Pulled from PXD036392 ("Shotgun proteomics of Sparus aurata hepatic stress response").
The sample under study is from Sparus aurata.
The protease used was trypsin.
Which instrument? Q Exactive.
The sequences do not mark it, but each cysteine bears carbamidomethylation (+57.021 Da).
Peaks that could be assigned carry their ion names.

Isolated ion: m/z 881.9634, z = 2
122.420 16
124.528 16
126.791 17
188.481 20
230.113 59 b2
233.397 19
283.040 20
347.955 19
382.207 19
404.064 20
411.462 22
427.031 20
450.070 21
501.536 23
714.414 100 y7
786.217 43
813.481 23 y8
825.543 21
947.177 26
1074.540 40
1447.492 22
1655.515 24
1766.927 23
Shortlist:
* TQISSSSSTAVPVNTGVK (60%)
* other (40%)
Observed mass: 1761.912 Da